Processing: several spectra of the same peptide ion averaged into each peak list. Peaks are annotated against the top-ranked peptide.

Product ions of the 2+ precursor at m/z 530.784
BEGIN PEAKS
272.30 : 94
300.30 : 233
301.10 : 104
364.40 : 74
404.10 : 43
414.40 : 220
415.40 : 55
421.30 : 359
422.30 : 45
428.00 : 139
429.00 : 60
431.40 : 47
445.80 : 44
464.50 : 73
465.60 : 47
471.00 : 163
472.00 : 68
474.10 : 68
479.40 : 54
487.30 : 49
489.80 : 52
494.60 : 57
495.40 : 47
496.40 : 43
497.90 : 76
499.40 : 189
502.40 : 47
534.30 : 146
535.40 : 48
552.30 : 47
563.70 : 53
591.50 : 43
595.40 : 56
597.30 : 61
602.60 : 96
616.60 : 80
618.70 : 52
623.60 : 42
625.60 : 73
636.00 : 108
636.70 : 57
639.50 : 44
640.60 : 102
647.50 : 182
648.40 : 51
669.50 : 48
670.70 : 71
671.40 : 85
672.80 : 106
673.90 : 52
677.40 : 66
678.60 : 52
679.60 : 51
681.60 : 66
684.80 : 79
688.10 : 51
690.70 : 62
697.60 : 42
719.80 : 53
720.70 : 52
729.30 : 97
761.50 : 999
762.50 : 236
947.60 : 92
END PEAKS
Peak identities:
y7: 761.50
y4: 421.30
y7+i: 762.50
b2: 300.30
b3: 414.40
a4: 499.40
y6: 647.50
y5: 534.30
b5: 640.60
a2: 272.30
y8: 947.60
y3: 364.40
b3+i: 415.40
y6+i: 648.40
a6: 669.50
y5+i: 535.40
y4+i: 422.30
b6: 697.60
Assignment: IWNIIGNCK - very strong
Modified residues: none
Elemental formula: C48H77N13O12S
Theoretical neutral mass: 1059.5535 Da
Intensity explained: 51%
Backbone bonds with an ion: 6 of 8
From protein: Small ribosomal subunit protein RACK1 (cpc2, Q10281)
Residues: 131-139
Protein's organism: Schizosaccharomyces pombe
Residues whose order the peaks leave open: N7-K9

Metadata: Source species: Schizosaccharomyces pombe. Peptide fragmentation: CID. The fragment scans are low resolution (about ±0.5 m/z).